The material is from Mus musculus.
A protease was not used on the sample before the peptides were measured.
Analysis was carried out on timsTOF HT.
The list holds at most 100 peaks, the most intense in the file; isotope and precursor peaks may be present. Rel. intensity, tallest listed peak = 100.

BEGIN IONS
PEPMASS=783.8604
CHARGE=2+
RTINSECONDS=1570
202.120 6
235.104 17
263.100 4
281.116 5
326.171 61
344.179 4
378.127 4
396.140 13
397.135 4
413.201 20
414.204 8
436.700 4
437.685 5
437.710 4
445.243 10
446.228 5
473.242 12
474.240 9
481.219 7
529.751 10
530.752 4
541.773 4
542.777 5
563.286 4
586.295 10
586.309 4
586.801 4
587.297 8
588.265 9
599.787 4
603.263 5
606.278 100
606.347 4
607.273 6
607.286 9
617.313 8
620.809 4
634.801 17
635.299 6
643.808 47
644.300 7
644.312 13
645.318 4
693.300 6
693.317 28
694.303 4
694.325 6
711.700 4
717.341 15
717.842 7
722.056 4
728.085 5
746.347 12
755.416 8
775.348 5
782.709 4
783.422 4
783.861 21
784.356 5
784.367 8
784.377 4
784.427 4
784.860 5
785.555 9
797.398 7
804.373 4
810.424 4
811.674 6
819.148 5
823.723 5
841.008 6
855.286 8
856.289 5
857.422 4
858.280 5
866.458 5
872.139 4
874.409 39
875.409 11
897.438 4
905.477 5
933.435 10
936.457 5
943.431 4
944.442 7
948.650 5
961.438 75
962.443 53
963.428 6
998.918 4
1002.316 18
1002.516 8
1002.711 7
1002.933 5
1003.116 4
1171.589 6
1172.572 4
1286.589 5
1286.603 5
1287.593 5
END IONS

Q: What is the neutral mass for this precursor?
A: 1565.706 Da, calculated as (m/z − 1.00728) × 2.

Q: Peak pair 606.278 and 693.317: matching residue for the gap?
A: They sit 87.039 apart, and that matches serine (S) (residue mass 87.032).

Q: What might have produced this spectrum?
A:
#1 ALM[Oxidation]REEGASPLDFD	almost certain, 99%

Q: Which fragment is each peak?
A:
  263.100 y2-H2O
  281.116 y2
  326.171 PLD internal
  378.127 y3-H2O
  396.140 y3
  413.201 SPLD internal
  414.204 SPLD internal M+1
  437.710 b8++
  473.242 PLDF internal
  481.219 b9++
  529.751 b10++
  586.295 b11++
  586.801 b11++ M+1
  588.265 y5-H2O
  606.278 y5
  607.286 y5 M+1
  617.313 b5
  634.801 b12-H2O++
  635.299 b12-H2O++ M+1
  643.808 b12++
  644.312 b12++ M+1
  693.317 y6
  694.325 y6 M+1
  717.341 b13++
  717.842 b13++ M+1
  746.347 b6
  775.348 prec-NH3++
  783.861 prec++
  784.356 prec++ M+1
  784.367 prec++ M+1
  874.409 b8
  875.409 b8 M+1
  897.438 b9-CH4SO
  943.431 b9-H2O
  961.438 b9
  962.443 b9 M+1
  1171.589 b11
  1286.603 b12

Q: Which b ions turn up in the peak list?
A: b5, b6, b8, b9, b10, b11, b12 and b13.

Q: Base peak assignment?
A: The ion observed at m/z 606.278 is y5. It represents the last 5 residues (PLDFD), charge 1+.

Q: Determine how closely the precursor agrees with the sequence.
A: Theory gives m/z 783.8589; the error is then +2.0 ppm.